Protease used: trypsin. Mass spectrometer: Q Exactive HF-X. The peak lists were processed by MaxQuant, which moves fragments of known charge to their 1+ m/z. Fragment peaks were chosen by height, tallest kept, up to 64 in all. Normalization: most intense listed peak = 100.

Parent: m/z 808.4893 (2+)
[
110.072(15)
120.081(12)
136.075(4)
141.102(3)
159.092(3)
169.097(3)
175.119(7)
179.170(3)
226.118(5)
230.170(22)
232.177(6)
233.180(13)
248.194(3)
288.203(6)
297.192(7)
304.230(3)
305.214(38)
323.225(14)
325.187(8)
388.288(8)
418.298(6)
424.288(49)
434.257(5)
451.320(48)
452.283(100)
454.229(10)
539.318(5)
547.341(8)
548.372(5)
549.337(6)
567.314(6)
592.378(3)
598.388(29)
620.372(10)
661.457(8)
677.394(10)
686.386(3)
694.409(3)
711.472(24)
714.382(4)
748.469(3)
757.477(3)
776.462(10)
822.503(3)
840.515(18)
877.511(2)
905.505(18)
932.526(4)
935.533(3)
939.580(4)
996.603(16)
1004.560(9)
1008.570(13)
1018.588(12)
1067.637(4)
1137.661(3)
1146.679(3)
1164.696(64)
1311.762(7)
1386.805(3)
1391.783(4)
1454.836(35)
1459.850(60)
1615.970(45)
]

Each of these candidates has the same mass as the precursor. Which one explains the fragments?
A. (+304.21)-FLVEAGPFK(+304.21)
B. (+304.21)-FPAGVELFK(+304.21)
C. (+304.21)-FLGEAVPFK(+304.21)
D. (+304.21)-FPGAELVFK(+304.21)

Result: B, (+304.21)-FPAGVELFK(+304.21).

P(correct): 0.99
Marked peaks: 451.320 y1; 598.388 y2; 711.472 y3; 840.515 y4; 939.580 y5; 996.603 y6; 1067.637 y7; 1164.696 y8; 452.283 b1; 549.337 b2; 620.372 b3; 677.394 b4; 776.462 b5; 905.505 b6; 1018.588 b7; 822.503 y4-H2O; 1146.679 y8-H2O; 424.288 a1; 592.378 a3; 748.469 a5; 877.511 a6; 1615.970 parent; 141.102 internal PA-CO; 169.097 internal PA; 226.118 internal PAG; 325.187 internal PAGV; 454.229 internal PAGVE; 567.314 internal PAGVEL; 120.081 Imm-F; 305.214 tag ion